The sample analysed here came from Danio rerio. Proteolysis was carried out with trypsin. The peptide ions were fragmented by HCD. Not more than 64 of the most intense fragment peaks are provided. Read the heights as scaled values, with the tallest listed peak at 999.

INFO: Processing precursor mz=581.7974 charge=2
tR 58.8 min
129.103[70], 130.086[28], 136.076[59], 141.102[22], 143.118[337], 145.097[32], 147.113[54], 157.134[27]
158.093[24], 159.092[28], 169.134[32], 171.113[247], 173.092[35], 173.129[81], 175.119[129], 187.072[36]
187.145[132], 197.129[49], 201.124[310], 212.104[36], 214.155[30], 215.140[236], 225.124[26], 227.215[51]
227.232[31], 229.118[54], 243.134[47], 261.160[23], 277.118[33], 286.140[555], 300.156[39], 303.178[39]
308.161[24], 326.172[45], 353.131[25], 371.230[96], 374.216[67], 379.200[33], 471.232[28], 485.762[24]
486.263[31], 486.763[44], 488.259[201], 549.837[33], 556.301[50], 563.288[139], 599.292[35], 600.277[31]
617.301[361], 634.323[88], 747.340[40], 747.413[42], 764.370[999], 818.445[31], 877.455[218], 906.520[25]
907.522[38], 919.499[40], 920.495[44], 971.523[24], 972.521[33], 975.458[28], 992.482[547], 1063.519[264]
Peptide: VADIFENAGAR
How sure: 99%
Runners-up: none found
Calculated mass: 1161.5778 Da | Error: +2.1 ppm | Explained intensity: 70% | Cleavages seen: 9 of 10 | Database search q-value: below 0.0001 | Protein's organism: Danio rerio | Order taken from the database: G9-A10
Peaks accounted for:
a2: 143.12
y1-NH3: 158.09
b2: 171.11
y1: 175.12
int AD: 187.07
int DI-CO: 201.12
int DI: 229.12
int IF: 261.16
int FE: 277.12
b3: 286.14
int ADI: 300.16
y3: 303.18
y4: 374.22
y5-NH3: 471.23
y5: 488.26
y6-H2O: 599.29
y6-NH3: 600.28
y6: 617.30
y7-NH3: 747.34
y7: 764.37
y8: 877.46
y9-NH3: 975.46
y9: 992.48
y10: 1063.52